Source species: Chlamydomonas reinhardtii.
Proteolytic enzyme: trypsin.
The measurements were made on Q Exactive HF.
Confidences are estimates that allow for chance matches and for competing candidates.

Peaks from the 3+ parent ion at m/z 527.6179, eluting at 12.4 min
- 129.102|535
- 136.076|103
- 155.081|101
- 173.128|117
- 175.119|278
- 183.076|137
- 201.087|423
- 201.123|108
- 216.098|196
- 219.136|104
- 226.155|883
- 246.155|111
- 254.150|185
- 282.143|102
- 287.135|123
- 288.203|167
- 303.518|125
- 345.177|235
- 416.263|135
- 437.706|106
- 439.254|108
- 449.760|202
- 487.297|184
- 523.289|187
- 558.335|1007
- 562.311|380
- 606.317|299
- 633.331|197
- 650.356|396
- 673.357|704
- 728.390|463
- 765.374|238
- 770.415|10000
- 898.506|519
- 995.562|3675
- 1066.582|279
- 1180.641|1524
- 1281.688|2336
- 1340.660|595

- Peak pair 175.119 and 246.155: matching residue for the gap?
  Difference 71.036, in line with alanine (A) (residue mass 71.037).

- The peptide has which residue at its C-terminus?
  Arginine [R].

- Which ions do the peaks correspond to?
  175.119 -> y1+ +R, 246.155 -> y2+ +A, 416.263 -> y4+ +AV, 487.297 -> y5+ +A, 558.335 -> y6+ +A, 673.357 -> y7+ +D, 770.415 -> y8+ +P, 898.506 -> y9+ +K, 449.760 -> y9++, 995.562 -> y10+ +P, 562.311 -> y12++ +GA, 1180.641 -> y13+ +G, 1281.688 -> y14+ +T, 201.087 -> b2+ +EA, 183.076 -> b2-H2O+, 282.143 -> b3-H2O+, 173.128 -> int(VT-CO), 201.123 -> int(VT), 216.098 -> int(TGG), 226.155 -> int(PK), 287.135 -> int(TGGA)

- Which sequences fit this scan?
  EAVTGGAPKPDAAAVAR, probability 0.99

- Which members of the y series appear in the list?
  y1, y2, y4, y5, y6, y7, y8, y9, y10, y12, y13 and y14.

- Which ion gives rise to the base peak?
  The peak at m/z 770.415 belongs to y8+, i.e. the last 8 residues (PDAAAVAR), charge 1+.